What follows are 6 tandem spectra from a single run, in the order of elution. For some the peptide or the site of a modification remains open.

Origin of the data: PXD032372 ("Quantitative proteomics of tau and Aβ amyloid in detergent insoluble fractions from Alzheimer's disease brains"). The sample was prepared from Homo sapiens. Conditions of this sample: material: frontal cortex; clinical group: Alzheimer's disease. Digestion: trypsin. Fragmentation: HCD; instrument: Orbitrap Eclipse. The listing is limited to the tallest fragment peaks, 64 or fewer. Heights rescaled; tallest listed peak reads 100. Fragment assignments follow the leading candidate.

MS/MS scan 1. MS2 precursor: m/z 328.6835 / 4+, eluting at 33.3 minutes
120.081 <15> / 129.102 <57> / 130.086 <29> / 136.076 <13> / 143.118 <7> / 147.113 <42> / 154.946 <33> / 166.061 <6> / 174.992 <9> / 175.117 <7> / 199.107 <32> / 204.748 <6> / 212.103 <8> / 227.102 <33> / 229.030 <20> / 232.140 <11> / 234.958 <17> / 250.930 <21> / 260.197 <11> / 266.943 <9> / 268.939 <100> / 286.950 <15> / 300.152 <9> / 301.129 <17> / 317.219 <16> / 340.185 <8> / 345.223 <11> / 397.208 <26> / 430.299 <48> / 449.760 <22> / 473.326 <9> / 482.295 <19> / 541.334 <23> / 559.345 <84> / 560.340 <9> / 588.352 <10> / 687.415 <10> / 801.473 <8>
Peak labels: y1 = 175.117, y2 = 232.140, y3 = 345.223, y4 = 473.326, y5 = 588.352, y6 = 687.415, y7 = 801.473, y8²⁺ = 449.760, immonium Y = 136.076
Likeliest peptide: IYHPNVDKLGR
Posterior probability: 90%
PTMs: none
Calculated monoisotopic mass: 1310.7095 Da
Explained intensity: 12%
Stretches of unproven order: I1-H3

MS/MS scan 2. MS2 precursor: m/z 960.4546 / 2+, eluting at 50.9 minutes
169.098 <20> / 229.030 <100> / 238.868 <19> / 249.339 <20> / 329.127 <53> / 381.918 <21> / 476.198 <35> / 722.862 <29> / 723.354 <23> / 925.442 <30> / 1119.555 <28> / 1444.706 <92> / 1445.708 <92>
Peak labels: y9 = 1119.555, y12 = 1444.706, y12²⁺ = 722.862, b2 = 169.098, b3 = 329.127, b4 = 476.198, y12 13C = 1445.708
Likeliest peptide: APC(+57.02)FPVESKEEEQIEK
Posterior probability: 90%
PTMs: carbamidomethylation on C3
Calculated monoisotopic mass: 1918.8982 Da
Explained intensity: 62%
Stretches of unproven order: A1-P2, P5-E7, S8-K16

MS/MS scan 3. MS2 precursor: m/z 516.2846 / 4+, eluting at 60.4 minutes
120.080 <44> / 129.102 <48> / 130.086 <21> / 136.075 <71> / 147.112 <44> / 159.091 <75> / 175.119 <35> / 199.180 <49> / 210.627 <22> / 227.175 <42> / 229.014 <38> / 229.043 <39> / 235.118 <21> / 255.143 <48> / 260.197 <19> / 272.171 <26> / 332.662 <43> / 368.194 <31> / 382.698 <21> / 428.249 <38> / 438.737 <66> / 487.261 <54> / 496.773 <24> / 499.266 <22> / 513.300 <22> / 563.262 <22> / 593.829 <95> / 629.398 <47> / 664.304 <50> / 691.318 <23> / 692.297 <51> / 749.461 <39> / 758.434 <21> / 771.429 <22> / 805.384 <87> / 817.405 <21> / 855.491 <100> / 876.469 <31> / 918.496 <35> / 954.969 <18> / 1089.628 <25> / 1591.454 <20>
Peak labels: y1 = 175.119, y5 = 629.398, y6 = 758.434, y7 = 855.491, y7²⁺ = 428.249, y8²⁺ = 496.773, y10²⁺ = 593.829, b6 = 664.304, b6²⁺ = 332.662, b8 = 876.469, b8²⁺ = 438.737, b9²⁺ = 487.261, y4-NH3 = 513.300
Likeliest peptide: HRGPSEVLPPHPEVELLR
Posterior probability: 90%
PTMs: none
Calculated monoisotopic mass: 2061.1120 Da
Explained intensity: 37%
Stretches of unproven order: H1-E6, V7-L8, V14-L17

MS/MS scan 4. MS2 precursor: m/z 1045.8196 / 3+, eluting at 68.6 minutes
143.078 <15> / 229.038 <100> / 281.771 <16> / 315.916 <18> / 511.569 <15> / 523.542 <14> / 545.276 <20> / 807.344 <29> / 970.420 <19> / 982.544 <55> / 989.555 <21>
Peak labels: y5 = 545.276, y7 = 807.344, y8 = 970.420, b9 = 989.555
Likeliest peptide: TTTKPFISITAQSSTESAQDAYM(+15.99)DGQGQR
Posterior probability: 60%

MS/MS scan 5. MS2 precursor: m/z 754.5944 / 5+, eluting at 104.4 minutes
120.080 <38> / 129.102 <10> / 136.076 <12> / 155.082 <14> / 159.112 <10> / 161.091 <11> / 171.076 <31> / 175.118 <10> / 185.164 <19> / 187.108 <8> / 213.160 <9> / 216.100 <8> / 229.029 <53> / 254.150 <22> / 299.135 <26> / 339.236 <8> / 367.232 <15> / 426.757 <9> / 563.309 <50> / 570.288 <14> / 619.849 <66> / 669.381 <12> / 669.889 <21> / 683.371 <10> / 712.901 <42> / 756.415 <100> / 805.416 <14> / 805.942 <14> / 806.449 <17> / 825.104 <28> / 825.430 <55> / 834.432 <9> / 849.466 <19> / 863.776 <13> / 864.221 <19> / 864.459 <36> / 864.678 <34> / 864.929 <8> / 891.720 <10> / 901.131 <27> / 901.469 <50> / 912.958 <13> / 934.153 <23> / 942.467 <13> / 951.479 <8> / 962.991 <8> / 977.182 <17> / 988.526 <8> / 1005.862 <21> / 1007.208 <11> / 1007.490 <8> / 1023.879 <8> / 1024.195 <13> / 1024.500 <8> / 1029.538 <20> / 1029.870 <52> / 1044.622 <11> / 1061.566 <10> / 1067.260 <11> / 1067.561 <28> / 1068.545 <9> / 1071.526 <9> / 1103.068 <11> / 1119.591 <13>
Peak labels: y1 = 175.118, y7²⁺ = 426.757, y10²⁺ = 563.309, y11²⁺ = 619.849, y12²⁺ = 669.381, y13²⁺ = 712.901, y14²⁺ = 756.415, y15²⁺ = 805.942, y16²⁺ = 849.466, y22³⁺ = 825.104, y24³⁺ = 901.131, y25³⁺ = 934.153, y27³⁺ = 1005.862, y28³⁺ = 1029.538, b6 = 570.288, b7 = 683.371, b18²⁺ = 962.991, b2-H2O = 171.076, b3-H2O = 299.135, b10-H2O = 951.479, b20-NH3²⁺ = 1071.526, a2 = 161.091, int PG = 155.082, int SV-CO = 159.112, int VI-CO = 185.164, int SV = 187.108, int VI = 213.160, int PGV = 254.150, int PGVI = 367.232, immonium F = 120.080, y15²⁺ 13C = 806.449, y24³⁺ 13C = 901.469, y28³⁺ 13C = 1029.870
Likeliest peptide: STQPGVIASQVLDLRDDEFSVSSVLASDVIHATRR
Posterior probability: 90%
PTMs: none
Calculated monoisotopic mass: 3767.9442 Da
Explained intensity: 62%
Stretches of unproven order: S1-V6, S9-Q10, L12-D13, L14-E18, A26-D28, V29-R34

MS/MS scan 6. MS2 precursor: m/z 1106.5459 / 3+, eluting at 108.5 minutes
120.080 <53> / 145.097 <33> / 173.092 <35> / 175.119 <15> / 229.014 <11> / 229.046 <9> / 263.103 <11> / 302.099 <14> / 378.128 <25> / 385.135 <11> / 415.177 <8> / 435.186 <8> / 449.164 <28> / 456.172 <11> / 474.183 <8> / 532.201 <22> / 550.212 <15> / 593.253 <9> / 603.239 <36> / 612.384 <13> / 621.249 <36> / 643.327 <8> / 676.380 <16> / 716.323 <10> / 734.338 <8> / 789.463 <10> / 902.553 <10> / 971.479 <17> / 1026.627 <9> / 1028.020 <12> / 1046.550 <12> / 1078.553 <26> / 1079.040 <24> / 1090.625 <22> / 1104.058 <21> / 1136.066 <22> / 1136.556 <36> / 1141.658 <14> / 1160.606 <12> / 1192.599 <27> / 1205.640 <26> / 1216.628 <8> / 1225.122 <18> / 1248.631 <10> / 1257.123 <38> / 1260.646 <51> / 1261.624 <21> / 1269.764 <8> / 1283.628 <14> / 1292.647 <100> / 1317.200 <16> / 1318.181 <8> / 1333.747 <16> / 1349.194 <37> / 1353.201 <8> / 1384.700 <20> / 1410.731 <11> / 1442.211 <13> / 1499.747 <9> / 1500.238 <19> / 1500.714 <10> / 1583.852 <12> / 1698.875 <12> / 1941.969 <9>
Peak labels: y1 = 175.119, y5 = 676.380, y6 = 789.463, y7 = 902.553, y9 = 1090.625, y10 = 1205.640, y11 = 1333.747, y13 = 1583.852, y14 = 1698.875, y16 = 1941.969, y16²⁺ = 971.479, y17²⁺ = 1028.020, y18²⁺ = 1078.553, y19²⁺ = 1136.066, y20²⁺ = 1192.599, y21²⁺ = 1257.123, y22²⁺ = 1292.647, y23²⁺ = 1349.194, y24²⁺ = 1384.700, y25²⁺ = 1442.211, y26²⁺ = 1499.747, b2 = 173.092, b4 = 435.186, b5 = 550.212, b6 = 621.249, b7 = 734.338, y5-CH4SO = 612.384, y9-CH4SO = 1026.627, y10-CH4SO = 1141.658, y18-CH4SO²⁺ = 1046.550, y19-CH4SO²⁺ = 1104.058, y20-CH4SO²⁺ = 1160.606, y21-CH4SO²⁺ = 1225.122, y22-CH4SO²⁺ = 1260.646, y22-H2O²⁺ = 1283.628, b5-H2O = 532.201, b6-H2O = 603.239, b7-H2O = 716.323, a2 = 145.097, a6 = 593.253, int FD = 263.103, int DDA = 302.099, int FDD = 378.128, int AFDD = 449.164, immonium F = 120.080, y26²⁺ 13C = 1500.238
Likeliest peptide: TAFDDAIAELDTLNEDSYKDSTLIM(+15.99)QLLR
Posterior probability: 90%
PTMs: oxidation on M25
Calculated monoisotopic mass: 3316.6021 Da
Explained intensity: 82%
Stretches of unproven order: T1-A2, N14-E15, S17-Y18, S21-T22, M25-L28